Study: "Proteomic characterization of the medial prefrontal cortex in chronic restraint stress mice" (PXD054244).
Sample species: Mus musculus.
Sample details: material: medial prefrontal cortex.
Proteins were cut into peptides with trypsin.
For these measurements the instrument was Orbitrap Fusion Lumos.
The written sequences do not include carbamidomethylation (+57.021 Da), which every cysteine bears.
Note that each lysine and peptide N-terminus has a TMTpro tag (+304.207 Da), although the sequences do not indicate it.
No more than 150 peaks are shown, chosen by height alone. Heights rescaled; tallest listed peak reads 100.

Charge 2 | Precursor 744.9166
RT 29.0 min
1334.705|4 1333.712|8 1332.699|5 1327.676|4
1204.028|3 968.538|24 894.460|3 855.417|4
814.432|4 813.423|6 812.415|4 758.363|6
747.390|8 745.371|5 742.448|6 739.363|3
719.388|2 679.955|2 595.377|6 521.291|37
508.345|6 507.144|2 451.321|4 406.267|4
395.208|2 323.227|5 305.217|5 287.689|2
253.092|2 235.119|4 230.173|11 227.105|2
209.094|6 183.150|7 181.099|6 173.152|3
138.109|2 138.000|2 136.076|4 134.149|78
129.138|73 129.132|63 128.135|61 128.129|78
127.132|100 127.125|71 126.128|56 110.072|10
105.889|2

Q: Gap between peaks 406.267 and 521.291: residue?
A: The difference is 115.024, which corresponds to aspartate (D), residue mass 115.027.

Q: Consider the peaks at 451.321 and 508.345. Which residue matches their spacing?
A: Measured gap 57.024 versus residue mass 57.021: a match to glycine (G).

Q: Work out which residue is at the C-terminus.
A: Lysine, K.

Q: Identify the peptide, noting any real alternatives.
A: TDPEFSGK [99%]

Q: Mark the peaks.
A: y1 451.321, y2 508.345, y3 595.377, y4 742.448, y6 968.538, b1 406.267, b2 521.291, b4 747.390, b5 894.460, internal-PE-H2O 209.094, internal-PE 227.105, cleaved tag 305.217, reporter ion 126.128, reporter ion 127.125, reporter ion 127.132, reporter ion 128.129, reporter ion 128.135, reporter ion 129.132, reporter ion 129.138, reporter ion 134.149

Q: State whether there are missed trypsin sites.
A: There are none.

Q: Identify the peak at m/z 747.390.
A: At m/z 747.390 the ion is b4, which denotes the first 4 residues (TDPE), charge 1+.